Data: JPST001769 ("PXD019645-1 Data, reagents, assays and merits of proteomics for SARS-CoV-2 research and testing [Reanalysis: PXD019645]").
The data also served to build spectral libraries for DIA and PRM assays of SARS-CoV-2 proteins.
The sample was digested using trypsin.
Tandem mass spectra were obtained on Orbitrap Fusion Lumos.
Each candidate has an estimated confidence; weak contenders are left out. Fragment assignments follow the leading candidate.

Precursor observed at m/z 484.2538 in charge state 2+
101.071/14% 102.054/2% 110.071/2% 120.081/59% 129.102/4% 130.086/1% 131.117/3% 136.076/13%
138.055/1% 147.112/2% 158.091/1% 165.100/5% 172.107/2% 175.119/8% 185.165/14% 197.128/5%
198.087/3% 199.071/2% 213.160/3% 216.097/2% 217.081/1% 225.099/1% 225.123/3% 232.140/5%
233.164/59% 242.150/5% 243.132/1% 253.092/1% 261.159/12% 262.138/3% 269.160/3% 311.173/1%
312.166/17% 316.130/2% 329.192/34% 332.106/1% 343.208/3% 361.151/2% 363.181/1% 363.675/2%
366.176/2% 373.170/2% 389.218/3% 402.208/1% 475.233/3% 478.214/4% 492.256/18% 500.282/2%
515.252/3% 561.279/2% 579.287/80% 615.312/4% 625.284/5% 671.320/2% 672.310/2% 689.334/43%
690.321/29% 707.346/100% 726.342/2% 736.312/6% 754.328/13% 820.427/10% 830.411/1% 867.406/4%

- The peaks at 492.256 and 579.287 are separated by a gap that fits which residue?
  Gap 87.031: serine (S), residue mass 87.032.

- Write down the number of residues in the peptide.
  It has 8 residues.

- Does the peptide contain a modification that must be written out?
  None to report.

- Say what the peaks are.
  y1: 175.119
y2: 232.140
y3: 329.192
y4: 492.256
y5: 579.287
y6: 707.346
y7: 820.427
b2: 261.159
b3: 389.218
y1-NH3: 158.091
y3-NH3: 312.166
y4-NH3: 475.233
y5-H2O: 561.279
y6-H2O: 689.334
y6-NH3: 690.321
y7-NH3 2+: 402.208
a2: 233.164
int(QS-H2O): 198.087
int(QS): 216.097
int(LQ): 242.150
imm Q: 101.071
imm F: 120.081
imm Y: 136.076

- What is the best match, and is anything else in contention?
  * FLQSYPGR, confident, 99%

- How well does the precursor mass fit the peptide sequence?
  With a calculated m/z of 484.2534, the error comes to +0.8 ppm.

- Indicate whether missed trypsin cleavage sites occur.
  There are none.